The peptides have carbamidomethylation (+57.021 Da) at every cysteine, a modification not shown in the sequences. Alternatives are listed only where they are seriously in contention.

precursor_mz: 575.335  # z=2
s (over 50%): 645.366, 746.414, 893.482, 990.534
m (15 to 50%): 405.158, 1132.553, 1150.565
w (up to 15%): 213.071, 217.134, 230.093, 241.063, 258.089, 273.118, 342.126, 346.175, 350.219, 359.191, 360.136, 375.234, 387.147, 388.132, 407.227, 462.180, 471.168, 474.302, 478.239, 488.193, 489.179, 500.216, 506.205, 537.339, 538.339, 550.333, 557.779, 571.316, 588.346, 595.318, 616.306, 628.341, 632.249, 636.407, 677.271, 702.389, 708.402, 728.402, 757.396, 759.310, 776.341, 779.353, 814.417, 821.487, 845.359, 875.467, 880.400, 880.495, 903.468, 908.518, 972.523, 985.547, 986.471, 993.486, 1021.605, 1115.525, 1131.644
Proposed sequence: QLSILVHPDK 90%
PTMs: none; Chemical formula: C52H88N14O15; Calculated monoisotopic mass: 1148.6554 Da; Intensity explained: 7%; Bonds covered: 6 of 9; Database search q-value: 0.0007; Protein: DnaJ homolog subfamily C member 8 (Dnajc8, Q6NZB0); Residues: 79-88; Stretches of unproven order: V6-H7, P8-K10
Peak identities:
- y3, 359.191
- y5, 595.318
- y6, 708.402
- y7, 821.487
- y8, 908.518
- y9, 1021.605
- y4-H2O, 478.239
- b5-H2O, 537.339
- b6-H2O, 636.407
- b9-H2O, 985.547

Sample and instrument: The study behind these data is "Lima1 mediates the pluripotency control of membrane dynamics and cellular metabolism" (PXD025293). The origin of the sample is Mus musculus. Sample conditions: treatment: proximity-dependent biotinylation of Lima1 interactors; extract: anti-biotin antibody enrichment of biotinylated peptides. Digest: trypsin. Acquisition was done on timsTOF Pro. Fragments with a clear isotope pattern were recalculated as singly charged ions.